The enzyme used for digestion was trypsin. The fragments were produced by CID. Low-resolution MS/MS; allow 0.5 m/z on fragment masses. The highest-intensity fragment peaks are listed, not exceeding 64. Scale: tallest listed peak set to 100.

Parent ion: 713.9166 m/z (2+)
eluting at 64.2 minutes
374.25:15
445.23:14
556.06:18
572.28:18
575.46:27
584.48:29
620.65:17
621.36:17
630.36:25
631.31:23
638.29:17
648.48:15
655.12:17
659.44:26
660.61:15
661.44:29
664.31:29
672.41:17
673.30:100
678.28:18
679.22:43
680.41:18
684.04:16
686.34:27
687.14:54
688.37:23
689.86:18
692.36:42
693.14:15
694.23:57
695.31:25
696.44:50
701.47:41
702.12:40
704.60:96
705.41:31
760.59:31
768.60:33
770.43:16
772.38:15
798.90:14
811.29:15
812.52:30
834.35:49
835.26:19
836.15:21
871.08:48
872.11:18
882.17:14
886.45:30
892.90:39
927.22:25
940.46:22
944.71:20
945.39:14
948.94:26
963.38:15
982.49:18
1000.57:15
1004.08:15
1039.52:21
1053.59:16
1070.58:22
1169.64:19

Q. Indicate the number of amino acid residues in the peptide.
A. The peptide has 14 residues.

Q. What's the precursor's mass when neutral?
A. It is 1425.819 Da, since (m/z − 1.00728) × 2 gives that value.

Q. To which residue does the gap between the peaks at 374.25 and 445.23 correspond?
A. Observed difference: 70.98. Matching residue: alanine (A). Residue mass: 71.04.

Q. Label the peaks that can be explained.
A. 374.25 [y3 +QVK], 445.23 [y4 +A], 659.44 [y6 +DV], 772.38 [y7 +L], 886.45 [y8 +N], 1070.58 [y10 +AL], 1169.64 [y11 +V], 768.60 [b8], 982.49 [b10 +DV], 1053.59 [b11 +A], 704.60 [precursor-H2O^2+], 660.61 [y6 M+1]

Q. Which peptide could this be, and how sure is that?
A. SGLVALNLDVAQVK, 99%

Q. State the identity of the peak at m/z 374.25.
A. m/z 374.25 = y3; the last 3 residues (QVK), charge 1+.

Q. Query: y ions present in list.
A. y3, y4, y6, y7, y8, y10 and y11.